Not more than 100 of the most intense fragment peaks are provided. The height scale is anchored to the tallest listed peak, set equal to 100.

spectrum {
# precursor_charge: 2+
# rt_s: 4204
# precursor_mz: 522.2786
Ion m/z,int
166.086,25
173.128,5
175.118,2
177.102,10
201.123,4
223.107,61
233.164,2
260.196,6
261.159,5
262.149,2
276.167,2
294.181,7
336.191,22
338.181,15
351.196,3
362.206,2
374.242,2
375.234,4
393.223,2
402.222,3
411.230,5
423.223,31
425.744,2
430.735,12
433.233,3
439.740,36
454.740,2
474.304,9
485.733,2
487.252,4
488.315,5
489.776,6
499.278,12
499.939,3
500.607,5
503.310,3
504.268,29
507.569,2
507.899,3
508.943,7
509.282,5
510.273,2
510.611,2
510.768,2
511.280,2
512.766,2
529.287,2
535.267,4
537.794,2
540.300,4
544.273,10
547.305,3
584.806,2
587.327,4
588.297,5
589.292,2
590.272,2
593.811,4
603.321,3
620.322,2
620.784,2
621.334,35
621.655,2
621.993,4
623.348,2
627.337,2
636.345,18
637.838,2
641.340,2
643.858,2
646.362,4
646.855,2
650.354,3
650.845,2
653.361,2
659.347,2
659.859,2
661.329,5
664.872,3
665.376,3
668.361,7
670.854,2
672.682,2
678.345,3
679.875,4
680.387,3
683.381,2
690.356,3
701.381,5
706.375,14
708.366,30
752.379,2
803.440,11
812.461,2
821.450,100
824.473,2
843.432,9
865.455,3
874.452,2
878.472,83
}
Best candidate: TVHPSVSLGF
Confidence: secure, 99%
Other contenders: none
Mods: none | Calculated mass: 1042.5447 Da | Mass error: -2.0 ppm | Share of listed intensity explained: 62% | Cleavages seen: 6 of 9 | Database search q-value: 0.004 | Measured neutral mass: 1042.543 Da | Termini: one end was not made by the enzyme | Order not fixed by the main ion series: T1-V2, P4-V6
Fragment annotation:
m/z 166.086: y1
m/z 173.128: a2
m/z 201.123: b2
m/z 223.107: y2
m/z 336.191: y3
m/z 338.181: b3
m/z 402.222: b8-18^2
m/z 411.230: b8^2
m/z 423.223: y4
m/z 430.735: b9-18^2
m/z 439.740: b9^2
m/z 603.321: b6-18
m/z 621.334: b6
m/z 690.356: b7-18
m/z 706.375: y7
m/z 708.366: b7
m/z 803.440: b8-18
m/z 821.450: b8
m/z 843.432: y8
m/z 878.472: b9

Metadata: The study develops a proteomic stable isotope probing method that identifies and quantifies 15N incorporation into thousands of proteins from microbial community samples. It was validated with acid mine drainage biofilm standards of known 15N enrichment and then used to follow 15N flow from established into regrowing biofilms over time. These runs are repeat injections of one dynamic SIP sample at the first time point. Cleavage enzyme: trypsin. Spectra were recorded on LTQ Orbitrap Velos using CID fragmentation.